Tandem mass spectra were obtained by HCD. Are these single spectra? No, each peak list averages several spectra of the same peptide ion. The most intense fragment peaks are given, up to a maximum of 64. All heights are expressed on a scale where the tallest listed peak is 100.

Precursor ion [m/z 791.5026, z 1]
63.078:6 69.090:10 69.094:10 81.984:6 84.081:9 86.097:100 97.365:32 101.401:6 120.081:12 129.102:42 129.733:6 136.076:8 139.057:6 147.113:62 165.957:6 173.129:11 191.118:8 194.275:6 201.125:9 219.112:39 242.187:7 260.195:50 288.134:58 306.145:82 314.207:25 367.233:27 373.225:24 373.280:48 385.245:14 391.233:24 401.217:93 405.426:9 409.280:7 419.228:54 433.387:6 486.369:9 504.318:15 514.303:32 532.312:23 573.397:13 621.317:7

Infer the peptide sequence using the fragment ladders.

The precursor at m/z 791.5026, charge 1+, has a neutral mass of 790.495 Da.

Reading the y ions from the C-terminus, with water plus a proton (19.018) as the start:
y1 147.113: +128.095 = K
y2 260.195: +113.082 = L/I
y3 373.280: +113.085 = L/I
y4 486.369: +113.089 = L/I
y5 573.397: +87.028 = S
Difference between MH+ and the last y ion: 218.11 = possibly A + F

From the N-terminus, the b series, with one proton (1.007) as its origin:
b2 219.112: +218.105 = possibly A + F
b3 306.145: +87.033 = S
b4 419.228: +113.083 = L/I
b5 532.312: +113.084 = L/I
Subtracting water and the last b ion from MH+: 241.18 = possibly K + L/I

These steps get as far as {218.105}SLLLK, leaving the gaps open. Any L could be I.

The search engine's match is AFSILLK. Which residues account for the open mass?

218.105: AF, 218.106 by calculation
Whole peptide: calculated 790.495 Da, measured 790.495.

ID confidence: high, 99%
Fragment ions:
  86.097 immonium L/I
  401.217 b4-H2O+
  306.145 b3+
  147.113 y1+
  419.228 b4+
  260.195 y2+
  373.280 y3+
  129.102 y1-H2O+
  219.112 b2+
  514.303 b5-H2O+
  314.207 internal-SIL
  391.233 a4+
  532.312 b5+
  504.318 a5+
  573.397 y5+
  120.081 immonium F
  173.129 internal-SI-CO
  201.125 internal-SI
  486.369 y4+
  84.081 immonium K-NH3
  191.118 a2+
  242.187 y2-H2O+